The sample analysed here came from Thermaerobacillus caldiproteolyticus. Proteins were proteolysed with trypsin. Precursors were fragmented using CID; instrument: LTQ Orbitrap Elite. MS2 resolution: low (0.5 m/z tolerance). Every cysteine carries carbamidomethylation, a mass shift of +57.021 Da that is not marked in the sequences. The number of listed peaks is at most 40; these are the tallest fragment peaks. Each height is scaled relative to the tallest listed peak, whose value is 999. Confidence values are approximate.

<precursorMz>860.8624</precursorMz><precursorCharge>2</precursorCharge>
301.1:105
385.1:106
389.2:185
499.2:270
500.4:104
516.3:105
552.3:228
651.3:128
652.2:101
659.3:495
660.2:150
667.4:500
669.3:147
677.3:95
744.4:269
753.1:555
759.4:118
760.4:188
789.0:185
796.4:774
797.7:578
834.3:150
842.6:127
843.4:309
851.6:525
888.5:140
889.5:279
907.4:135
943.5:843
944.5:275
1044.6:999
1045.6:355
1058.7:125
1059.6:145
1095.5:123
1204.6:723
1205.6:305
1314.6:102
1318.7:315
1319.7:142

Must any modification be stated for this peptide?
Nope.

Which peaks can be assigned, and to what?
y3 at 389.2; y4 at 552.3; y5 at 667.4; y6 at 796.4; y7 at 943.5; y8 at 1044.6; y9 at 1204.6; y10 at 1318.7; y11(2+) at 753.1; b5 at 677.3; b3-H2O at 385.1; b4-H2O at 499.2; b5-H2O at 659.3; b6-H2O at 760.4; b7-H2O at 907.4; b10-H2O at 1314.6; parent-H2O(2+) at 851.6; b4-H2O M+1 at 500.4; y7 M+1 at 944.5; y8 M+1 at 1045.6; y9 M+1 at 1205.6; y10 M+1 at 1319.7

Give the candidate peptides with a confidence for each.
  ESWNCTFEDYLEK - near certain, 99%

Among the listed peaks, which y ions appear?
y3, y4, y5, y6, y7, y8, y9, y10 and y11.